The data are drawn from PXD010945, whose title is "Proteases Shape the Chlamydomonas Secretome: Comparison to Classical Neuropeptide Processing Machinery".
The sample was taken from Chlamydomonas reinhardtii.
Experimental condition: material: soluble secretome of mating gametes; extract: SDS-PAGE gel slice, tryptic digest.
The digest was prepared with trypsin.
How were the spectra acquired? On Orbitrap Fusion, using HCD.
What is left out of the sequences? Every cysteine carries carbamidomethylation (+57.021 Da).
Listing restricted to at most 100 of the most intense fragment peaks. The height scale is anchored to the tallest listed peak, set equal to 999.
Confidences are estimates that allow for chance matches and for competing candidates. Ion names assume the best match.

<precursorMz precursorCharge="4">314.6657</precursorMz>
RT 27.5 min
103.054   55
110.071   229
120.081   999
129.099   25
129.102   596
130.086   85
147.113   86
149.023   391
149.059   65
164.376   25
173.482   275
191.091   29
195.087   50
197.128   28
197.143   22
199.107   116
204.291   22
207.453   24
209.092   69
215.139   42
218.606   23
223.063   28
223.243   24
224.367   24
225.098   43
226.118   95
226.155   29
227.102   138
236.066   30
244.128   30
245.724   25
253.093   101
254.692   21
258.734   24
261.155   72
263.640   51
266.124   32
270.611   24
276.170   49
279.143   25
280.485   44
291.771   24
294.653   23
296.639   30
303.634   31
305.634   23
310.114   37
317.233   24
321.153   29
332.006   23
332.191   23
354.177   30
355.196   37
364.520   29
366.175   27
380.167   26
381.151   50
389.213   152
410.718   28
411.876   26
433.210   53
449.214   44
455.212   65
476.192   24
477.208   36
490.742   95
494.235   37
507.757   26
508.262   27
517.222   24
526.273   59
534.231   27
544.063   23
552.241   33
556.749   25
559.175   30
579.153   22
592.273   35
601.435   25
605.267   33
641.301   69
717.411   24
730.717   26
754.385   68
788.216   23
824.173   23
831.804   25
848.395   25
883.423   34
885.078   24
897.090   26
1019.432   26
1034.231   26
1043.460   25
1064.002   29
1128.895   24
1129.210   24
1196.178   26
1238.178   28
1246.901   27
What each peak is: 147.113 (y1+), 261.155 (y2+), 332.191 (y3+), 389.213 (y4+), 526.273 (y5+), 263.640 (y5++), 641.301 (y6+), 321.153 (y6++), 754.385 (y7+), 883.423 (y8+), 490.742 (y9++), 276.170 (b2+), 129.102 (y1-H2O+), 130.086 (y1-NH3+), 244.128 (y2-NH3+), 433.210 (y8-H2O++), 266.124 (int HGA), 310.114 (int DHG), 355.196 (int KPE), 366.175 (int IDH), 380.167 (int HGAN), 381.151 (int DHGA), 455.212 (int PEID), 592.273 (int PEIDH), 110.071 (immonium H), 120.081 (immonium F)
Best hit: FKPEIDHGANK, probability 99%
Modifications: none
Formula: C56H86N16O17
Calculated mass: 1254.6357 Da
Error: -1.6 ppm
Intensity explained: 50%
Cleavages seen: 9 of 10
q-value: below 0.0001
Protein: L-ascorbate peroxidase (apx1, O49822)
Taxon: Chlamydomonas reinhardtii
Neutral mass: 1254.634 Da
Residues whose order the peaks leave open: F1-K2